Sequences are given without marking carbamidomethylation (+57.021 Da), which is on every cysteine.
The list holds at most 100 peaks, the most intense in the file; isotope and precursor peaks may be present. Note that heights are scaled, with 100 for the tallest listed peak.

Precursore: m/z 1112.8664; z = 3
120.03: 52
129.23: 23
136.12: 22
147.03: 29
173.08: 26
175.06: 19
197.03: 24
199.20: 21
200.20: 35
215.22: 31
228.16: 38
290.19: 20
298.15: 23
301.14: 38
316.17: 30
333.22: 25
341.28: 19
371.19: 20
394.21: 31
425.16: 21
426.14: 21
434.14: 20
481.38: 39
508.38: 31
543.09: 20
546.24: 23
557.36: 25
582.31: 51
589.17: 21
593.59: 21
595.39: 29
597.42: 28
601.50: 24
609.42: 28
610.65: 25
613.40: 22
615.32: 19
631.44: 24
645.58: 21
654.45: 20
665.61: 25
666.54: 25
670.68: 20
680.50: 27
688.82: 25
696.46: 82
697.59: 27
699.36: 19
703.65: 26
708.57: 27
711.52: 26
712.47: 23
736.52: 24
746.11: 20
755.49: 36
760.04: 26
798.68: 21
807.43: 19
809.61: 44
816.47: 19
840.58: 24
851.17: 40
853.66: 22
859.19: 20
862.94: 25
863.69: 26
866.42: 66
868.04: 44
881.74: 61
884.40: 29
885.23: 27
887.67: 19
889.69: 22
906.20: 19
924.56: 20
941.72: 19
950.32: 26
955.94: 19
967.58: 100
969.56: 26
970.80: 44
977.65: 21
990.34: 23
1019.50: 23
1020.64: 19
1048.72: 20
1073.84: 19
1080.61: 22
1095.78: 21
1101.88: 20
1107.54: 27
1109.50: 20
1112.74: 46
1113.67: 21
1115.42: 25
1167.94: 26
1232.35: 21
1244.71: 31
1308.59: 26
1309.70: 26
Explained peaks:
- y1 +K, 147.03
- y3 +CS, 394.21
- y4 +S, 481.38
- y5 +T, 582.31
- y6 +N, 696.46
- y7 +L, 809.61
- y8 +G, 866.42
- y9 +T, 967.58
- y10 +L, 1080.61
- b2 +DG, 173.08
- b3 +Q, 301.14
- b5 +FF, 595.39
- b6 +L, 708.57
- b11, 1308.59
- b12²⁺ +I, 711.52
- b15²⁺ +INI, 881.74
- y1-H2O, 129.23
- imm(F), 120.03
- imm(Y), 136.12
- y6 M+1, 697.59
- b11 M+1, 1309.70
Best candidate: DGQFFLDKDQNIINIQGM(+15.99)YLTGLNTSCSK
ID confidence: 99%
Modified residues: oxidation on M18
Chemical formula: C144H226N38O49S2
Calculated mass: 3335.5802 Da
Precursor mass error: -0.9 ppm
Bonds covered: 16 of 28
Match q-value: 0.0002
Protein match: Flagellar hook protein FlgE (flgE, P57422)
Location: 99-127
Residues whose order the peaks leave open: D1-G2, D7-N11, I13-I15, Q16-Y19, C27-S28

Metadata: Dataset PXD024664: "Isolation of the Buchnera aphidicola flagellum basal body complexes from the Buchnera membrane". Sample: Buchnera aphidicola str. APS (Acyrthosiphon pisum). Conditions of this sample: strain: APS (symbiont of Acyrthosiphon pisum); material: Buchnera cells isolated from pea aphids; host: Acyrthosiphon pisum line LSR1, 4th instar. The digesting enzyme was trypsin. Instrument = Orbitrap Fusion. Fragment tolerance: 0.5 m/z.